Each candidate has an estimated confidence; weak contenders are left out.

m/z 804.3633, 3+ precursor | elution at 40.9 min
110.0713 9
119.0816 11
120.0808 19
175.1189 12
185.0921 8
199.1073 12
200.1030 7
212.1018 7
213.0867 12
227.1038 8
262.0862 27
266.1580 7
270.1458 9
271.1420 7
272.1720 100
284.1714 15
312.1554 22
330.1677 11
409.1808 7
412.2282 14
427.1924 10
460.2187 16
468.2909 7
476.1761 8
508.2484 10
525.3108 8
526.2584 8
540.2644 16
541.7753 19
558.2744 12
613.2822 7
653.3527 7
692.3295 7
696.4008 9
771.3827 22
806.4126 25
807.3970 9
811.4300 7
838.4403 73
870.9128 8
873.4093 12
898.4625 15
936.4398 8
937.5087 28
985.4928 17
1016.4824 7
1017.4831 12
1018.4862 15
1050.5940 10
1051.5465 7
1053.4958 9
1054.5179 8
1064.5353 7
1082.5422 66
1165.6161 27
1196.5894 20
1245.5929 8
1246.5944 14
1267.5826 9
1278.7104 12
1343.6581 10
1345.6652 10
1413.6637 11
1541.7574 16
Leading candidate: DTPENNPETPFDFTPENYKR, 90%
Mods: none | Molecular formula: C106H151N27O38 | Error: -1.4 ppm | Cleavages seen: 5 of 19 | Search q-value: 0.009 | Protein: NADH dehydrogenase [ubiquinone] flavoprotein 2, mitochondrial (NDUFV2, P04394) | Residues: 43-62 | Measured neutral mass: 2410.068 Da
What each peak is: 120.0808 immonium F | 175.1189 y1 | 692.3295 y5-NH3 | 806.4126 y6 | 870.9128 y14²⁺ | 1054.5179 y8 | 1413.6637 y11

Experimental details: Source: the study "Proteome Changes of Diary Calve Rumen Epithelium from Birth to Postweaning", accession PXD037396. The analysed material came from Bos taurus. Sample conditions: strain: Holstein; material: rumen epithelium. The enzyme used for digestion was trypsin. Setup: Q Exactive HF, HCD.